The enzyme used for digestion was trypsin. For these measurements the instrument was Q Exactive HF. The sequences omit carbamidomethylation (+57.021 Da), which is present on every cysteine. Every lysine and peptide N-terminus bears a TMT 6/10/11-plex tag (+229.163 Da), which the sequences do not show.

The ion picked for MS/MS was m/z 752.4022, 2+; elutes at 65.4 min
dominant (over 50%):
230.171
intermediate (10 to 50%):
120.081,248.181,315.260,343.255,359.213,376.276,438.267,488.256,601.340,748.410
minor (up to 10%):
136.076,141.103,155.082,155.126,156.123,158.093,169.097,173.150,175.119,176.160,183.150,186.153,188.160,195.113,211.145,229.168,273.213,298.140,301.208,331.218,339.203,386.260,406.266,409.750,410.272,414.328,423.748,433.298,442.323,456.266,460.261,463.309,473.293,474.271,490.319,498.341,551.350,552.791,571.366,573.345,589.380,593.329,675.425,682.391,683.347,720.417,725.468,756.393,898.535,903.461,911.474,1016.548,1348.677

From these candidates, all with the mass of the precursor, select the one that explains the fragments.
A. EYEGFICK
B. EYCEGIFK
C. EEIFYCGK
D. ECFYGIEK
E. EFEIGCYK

EEIFYCGK, option C.

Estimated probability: 99%
Ion assignments:
- y(1), 376.28
- y(2), 433.30
- y(3), 593.33
- y(4), 756.39
- y(5), 903.46
- y(6), 1016.55
- b(1), 359.21
- b(2), 488.26
- b(3), 601.34
- b(4), 748.41
- b(5), 911.47
- a(1), 331.22
- a(2), 460.26
- a(3), 573.35
- a(4), 720.42
- immonium F, 120.08
- immonium Y, 136.08
- whole tag, 230.17